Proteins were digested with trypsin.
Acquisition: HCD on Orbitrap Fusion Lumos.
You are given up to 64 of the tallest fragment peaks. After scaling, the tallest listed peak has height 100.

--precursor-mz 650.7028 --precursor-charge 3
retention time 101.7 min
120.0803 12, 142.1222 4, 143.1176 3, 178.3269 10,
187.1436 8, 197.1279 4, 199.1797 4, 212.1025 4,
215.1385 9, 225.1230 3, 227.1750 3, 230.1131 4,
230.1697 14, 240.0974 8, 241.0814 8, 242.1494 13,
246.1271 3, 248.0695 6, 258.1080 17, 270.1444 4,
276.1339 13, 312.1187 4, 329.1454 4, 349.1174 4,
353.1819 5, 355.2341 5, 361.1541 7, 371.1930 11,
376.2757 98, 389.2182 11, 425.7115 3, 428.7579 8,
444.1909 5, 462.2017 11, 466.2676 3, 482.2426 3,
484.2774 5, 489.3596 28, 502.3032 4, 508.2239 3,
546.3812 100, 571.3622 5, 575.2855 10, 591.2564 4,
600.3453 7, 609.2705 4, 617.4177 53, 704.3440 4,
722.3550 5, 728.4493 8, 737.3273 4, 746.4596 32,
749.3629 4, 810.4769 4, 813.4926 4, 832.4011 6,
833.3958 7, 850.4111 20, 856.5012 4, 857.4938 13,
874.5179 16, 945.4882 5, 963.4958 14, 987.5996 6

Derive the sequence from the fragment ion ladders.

Neutral precursor mass: 1949.087 Da, from m/z 650.7028 at charge 3+.

y-ion ladder, read starting at the C-terminus, from H2O plus a proton (19.018):
y1 376.2757: +357.2579 = K(+229.16)
y2 489.3596: +113.0839 = L/I
y3 546.3812: +57.0216 = G
y4 617.4177: +71.0365 = A
y5 746.4596: +129.0419 = E
y6 874.5179: +128.0583 = Q
y7 987.5996: +113.0817 = L/I
End of the y ladder to MH+: 962.49 = residues not identified by this step

b ions, from the N-terminus, starting at a proton (1.007):
b2 215.1385: +214.1312 = a gap that may be L/I + T (this step gives no order)
b4 462.2017: +247.0632 = a gap that may be C(+57.02) + S (this step gives no order)
b5 575.2855: +113.0838 = L/I
b6 722.3550: +147.0695 = F
b7 850.4111: +128.0561 = Q
b8 963.4958: +113.0847 = L/I

Putting the steps together: (214.1312 Da)(247.0632 Da)LFQLLQEAGLK(tmt). This is not a full sequence. L = Leu or Ile.

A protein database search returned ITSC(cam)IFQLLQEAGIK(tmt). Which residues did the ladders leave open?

214.1312 = IT (calculated 214.132)
247.0632 = SC(cam) (calculated 247.063)
The peptide's calculated mass is 1949.086 Da.

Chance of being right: 99%
Peak labels: 120.0803 = Imm-F, 187.1436 = a(2), 197.1279 = b(2)-18, 199.1797 = internal LL-28, 215.1385 = b(2), 227.1750 = internal LL, 230.1131 = internal QE-28, 230.1697 = whole tag, 240.0974 = internal QE-18, 242.1494 = internal QL, 248.0695 = internal SC(cam), 258.1080 = internal QE, 276.1339 = internal FQ, 329.1454 = internal QEA, 349.1174 = internal TSC(cam), 353.1819 = internal LQE-18, 355.2341 = internal QLL, 361.1541 = internal SC(cam)I, 371.1930 = internal LQE, 376.2757 = y(1), 389.2182 = internal IFQ, 428.7579 = y(6)-18^2, 444.1909 = b(4)-18, 462.2017 = b(4), 484.2774 = internal LLQE, 489.3596 = y(2), 502.3032 = internal IFQL, 508.2239 = internal SC(cam)IF, 546.3812 = y(3), 575.2855 = b(5), 617.4177 = y(4), 704.3440 = b(6)-18, 722.3550 = b(6), 728.4493 = y(5)-18, 746.4596 = y(5), 832.4011 = b(7)-18, 850.4111 = b(7), 856.5012 = y(6)-18, 857.4938 = y(6)-17, 874.5179 = y(6), 945.4882 = b(8)-18, 963.4958 = b(8), 987.5996 = y(7)